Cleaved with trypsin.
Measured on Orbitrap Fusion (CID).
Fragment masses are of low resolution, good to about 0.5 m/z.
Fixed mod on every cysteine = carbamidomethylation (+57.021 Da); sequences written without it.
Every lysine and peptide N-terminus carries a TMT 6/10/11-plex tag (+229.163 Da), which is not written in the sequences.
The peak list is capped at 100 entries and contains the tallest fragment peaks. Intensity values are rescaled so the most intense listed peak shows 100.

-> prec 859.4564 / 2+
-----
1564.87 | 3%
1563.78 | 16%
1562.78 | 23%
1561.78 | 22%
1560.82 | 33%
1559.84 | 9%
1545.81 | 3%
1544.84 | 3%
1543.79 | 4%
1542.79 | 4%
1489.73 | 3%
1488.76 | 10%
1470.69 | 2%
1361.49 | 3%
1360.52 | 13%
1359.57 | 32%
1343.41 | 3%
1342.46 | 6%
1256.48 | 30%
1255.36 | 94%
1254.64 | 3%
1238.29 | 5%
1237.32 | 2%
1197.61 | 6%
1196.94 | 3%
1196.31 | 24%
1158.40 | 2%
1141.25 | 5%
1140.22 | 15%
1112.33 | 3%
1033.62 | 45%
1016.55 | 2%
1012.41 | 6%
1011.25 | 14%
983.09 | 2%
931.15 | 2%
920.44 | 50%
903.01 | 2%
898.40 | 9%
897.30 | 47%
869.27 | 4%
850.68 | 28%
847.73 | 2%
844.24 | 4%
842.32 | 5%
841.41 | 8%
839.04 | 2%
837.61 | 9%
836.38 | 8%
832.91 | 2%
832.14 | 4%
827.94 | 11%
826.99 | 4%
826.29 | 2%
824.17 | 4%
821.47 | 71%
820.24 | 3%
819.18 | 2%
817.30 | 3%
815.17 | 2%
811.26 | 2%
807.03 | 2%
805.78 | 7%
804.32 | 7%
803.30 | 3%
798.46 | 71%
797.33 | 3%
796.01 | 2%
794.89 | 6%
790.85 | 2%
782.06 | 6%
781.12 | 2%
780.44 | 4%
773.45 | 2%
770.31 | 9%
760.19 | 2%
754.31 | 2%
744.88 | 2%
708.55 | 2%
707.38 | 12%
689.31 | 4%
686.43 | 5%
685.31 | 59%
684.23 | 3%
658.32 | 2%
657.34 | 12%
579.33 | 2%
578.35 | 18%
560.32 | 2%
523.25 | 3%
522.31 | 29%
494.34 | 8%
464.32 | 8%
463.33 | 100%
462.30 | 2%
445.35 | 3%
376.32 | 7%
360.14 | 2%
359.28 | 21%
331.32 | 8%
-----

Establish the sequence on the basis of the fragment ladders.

The precursor m/z of 859.4564 at charge 2+ translates to a neutral mass of 1716.898 Da.

For the y series, read from the C-terminus and start from water plus a proton (19.018):
y1 376.32: +357.30 = K(+229.16)
y2 463.33: +87.01 = S
y3 578.35: +115.02 = D
y4 707.38: +129.03 = E
y5 821.47: +114.09 = N
y6 920.44: +98.97 = V
y7 1033.62: +113.18 = L/I
y9 1359.57: +325.95 = perhaps Y + Y
Last y ion to whole peptide (MH+): 358.34 = E with the terminal +229.16

b fragments, read from the N-terminus, starting with one proton (1.007):
b1 359.28: +358.27 = E with the terminal +229.16
b2 522.31: +163.03 = Y
b3 685.31: +163.00 = Y
b4 798.46: +113.15 = L/I
b5 897.30: +98.84 = V
b ion 1255.36: +358.06 = an unresolved gap
How far from the last b ion to MH+ minus water? 444.53 = maybe K(+229.16) + S; order not shown

The peptide matched here is EYYLVNEDSK; its mass is calculated as 1716.898 Da. The masses do not tell L from I, so that choice is not read from the ladders.

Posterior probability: 99%
Interpreted peaks: 331.32 a1+, 359.28 b1+, 360.14 b1+ isotope, 376.32 y1+, 445.35 y2-H2O+, 463.33 y2+, 464.32 y2+ isotope, 494.34 a2+, 522.31 b2+, 523.25 b2+ isotope, 560.32 y3-H2O+, 578.35 y3+, 579.33 y3+ isotope, 657.34 a3+, 685.31 b3+, 686.43 b3+ isotope, 689.31 y4-H2O+, 707.38 y4+, 708.55 y4+ isotope, 770.31 a4+, 780.44 b4-H2O+, 798.46 b4+, 803.30 y5-H2O+, 804.32 y5-NH3+, 821.47 y5+, 850.68 parent-H2O++, 897.30 b5+, 898.40 b5+ isotope, 920.44 y6+, 1033.62 y7+, 1255.36 b8+, 1256.48 b8+ isotope, 1359.57 y9+, 1360.52 y9+ isotope